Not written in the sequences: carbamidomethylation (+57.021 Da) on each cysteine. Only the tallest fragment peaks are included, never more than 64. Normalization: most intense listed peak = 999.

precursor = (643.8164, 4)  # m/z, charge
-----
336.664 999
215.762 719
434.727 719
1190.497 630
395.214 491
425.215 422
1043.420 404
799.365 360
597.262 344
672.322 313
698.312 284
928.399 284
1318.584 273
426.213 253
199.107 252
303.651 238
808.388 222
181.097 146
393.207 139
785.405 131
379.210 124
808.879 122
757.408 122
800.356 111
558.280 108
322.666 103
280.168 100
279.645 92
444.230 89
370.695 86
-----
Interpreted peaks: 425.215 [y3 +YSR], 597.262 [y5 +GD], 698.312 [y6 +T], 799.365 [y7 +T], 928.399 [y8 +E], 1043.420 [y9 +D], 1190.497 [y10 +F], 1318.584 [y11 +K], 808.388 [y14 2+ +PTV], 395.214 [b3 +RTH], 558.280 [b4 +Y], 279.645 [b4 2+], 672.322 [b5 +N], 336.664 [b5 2+], 785.405 [b6 +L], 393.207 [b6 2+], 434.727 [b7-H2O 2+], 757.408 [a6], 181.097 [internal-PT-H2O], 199.107 [internal-PT]
Candidate sequences: {"RTHYNLTAPTVKFDETTGDYSR": "99%"}
Mods: none
Chemical formula: C112H170N32O38
Monoisotopic mass: 2571.2354 Da
Share of listed intensity explained: 78%
Protein match: Large ribosomal subunit protein bL32 (rpmF, Q8DRV7)
Observed mass: 2571.236 Da
Order taken from the database: R1-H3, T7-A8, P9-V11, G18-D19, Y20-R22

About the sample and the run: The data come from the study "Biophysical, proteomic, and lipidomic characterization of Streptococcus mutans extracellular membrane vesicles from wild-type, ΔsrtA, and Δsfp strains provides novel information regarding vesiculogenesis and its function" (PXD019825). The sample is from Streptococcus mutans serotype C. Proteins were digested with trypsin. Measured on Q Exactive HF.